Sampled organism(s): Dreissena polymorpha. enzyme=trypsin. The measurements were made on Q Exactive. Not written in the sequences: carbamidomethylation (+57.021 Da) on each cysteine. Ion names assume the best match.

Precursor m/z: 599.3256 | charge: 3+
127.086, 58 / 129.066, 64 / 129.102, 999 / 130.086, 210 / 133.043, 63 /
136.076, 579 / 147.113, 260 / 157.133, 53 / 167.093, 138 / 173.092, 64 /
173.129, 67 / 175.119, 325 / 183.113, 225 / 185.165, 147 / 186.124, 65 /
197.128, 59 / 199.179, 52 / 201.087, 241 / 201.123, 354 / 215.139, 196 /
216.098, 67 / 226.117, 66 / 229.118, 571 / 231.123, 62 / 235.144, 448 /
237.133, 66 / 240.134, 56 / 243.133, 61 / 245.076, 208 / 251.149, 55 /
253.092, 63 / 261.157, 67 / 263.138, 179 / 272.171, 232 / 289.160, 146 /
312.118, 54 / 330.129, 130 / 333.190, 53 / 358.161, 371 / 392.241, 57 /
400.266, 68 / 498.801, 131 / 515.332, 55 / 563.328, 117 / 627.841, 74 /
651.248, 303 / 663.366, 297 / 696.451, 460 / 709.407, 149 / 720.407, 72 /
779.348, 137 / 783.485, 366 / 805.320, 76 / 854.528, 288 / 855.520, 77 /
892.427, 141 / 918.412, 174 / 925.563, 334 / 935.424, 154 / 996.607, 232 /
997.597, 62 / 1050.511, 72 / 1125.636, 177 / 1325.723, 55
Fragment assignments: 175.119 -> y1; 272.171 -> y2; 400.266 -> y3; 696.451 -> y6; 783.485 -> y7; 392.241 -> y7^2; 854.528 -> y8; 925.563 -> y9; 996.607 -> y10; 498.801 -> y10^2; 1125.636 -> y11; 563.328 -> y11^2; 627.841 -> y12^2; 1325.723 -> y13; 663.366 -> y13^2; 229.118 -> b2; 358.161 -> b3; 201.123 -> a2; 312.118 -> internal AEE-18; 330.129 -> internal AEE
Candidates, best first:
  LDEIAEEAAASPAKKPR: very strong
Chemical formula: C77H130N22O27
Precursor error: +4.1 ppm
Backbone bonds with an ion: 13 of 16
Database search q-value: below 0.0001
Measured neutral mass: 1794.955 Da
Stretches of unproven order: L1-D2, P12-K14